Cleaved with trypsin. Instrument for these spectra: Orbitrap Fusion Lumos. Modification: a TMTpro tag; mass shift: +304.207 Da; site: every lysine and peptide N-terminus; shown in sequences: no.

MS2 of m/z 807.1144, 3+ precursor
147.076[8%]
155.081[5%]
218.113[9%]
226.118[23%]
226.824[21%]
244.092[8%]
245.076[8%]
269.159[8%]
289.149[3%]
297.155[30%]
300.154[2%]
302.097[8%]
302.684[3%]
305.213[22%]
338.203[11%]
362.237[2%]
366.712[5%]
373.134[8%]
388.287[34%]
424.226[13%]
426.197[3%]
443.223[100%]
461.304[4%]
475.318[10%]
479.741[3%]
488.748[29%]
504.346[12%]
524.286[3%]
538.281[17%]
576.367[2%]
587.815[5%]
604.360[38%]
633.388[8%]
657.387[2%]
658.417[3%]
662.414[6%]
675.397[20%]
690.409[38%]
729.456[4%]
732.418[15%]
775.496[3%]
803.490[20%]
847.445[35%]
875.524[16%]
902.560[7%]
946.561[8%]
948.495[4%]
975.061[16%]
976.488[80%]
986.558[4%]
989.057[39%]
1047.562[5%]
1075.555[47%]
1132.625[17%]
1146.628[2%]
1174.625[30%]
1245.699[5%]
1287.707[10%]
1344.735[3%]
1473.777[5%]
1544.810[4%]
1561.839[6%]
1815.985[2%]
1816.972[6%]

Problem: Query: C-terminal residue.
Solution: Q, glutamine.

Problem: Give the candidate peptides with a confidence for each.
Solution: GLEAGDEVVIGEAKPGAAQ (secure, 99%)

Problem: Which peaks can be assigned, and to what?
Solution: 147.08 = y1+ | 218.11 = y2+ | 289.15 = y3+ | 443.22 = y5+ | 875.52 = y6+ | 946.56 = y7+ | 1132.63 = y9+ | 1245.70 = y10+ | 1815.99 = y16+ | 362.24 = b1+ | 475.32 = b2+ | 604.36 = b3+ | 675.40 = b4+ | 732.42 = b5+ | 847.45 = b6+ | 976.49 = b7+ | 1075.56 = b8+ | 1174.63 = b9+ | 1287.71 = b10+ | 1344.74 = b11+ | 1473.78 = b12+ | 1544.81 = b13+ | 989.06 = b14++ | 426.20 = y5-NH3+ | 657.39 = b4-H2O+ | 576.37 = a3+ | 948.50 = a7+ | 1047.56 = a8+ | 1146.63 = a9+ | 155.08 = int PG | 226.12 = int PGA | 244.09 = int AGD | 245.08 = int DE | 297.16 = int PGAA | 300.15 = int IGE | 302.10 = int GDE | 373.13 = int EAGD | 504.35 = int AK | 633.39 = int EAK | 658.42 = int AKPG | 690.41 = int GEAK | 305.21 = tag ion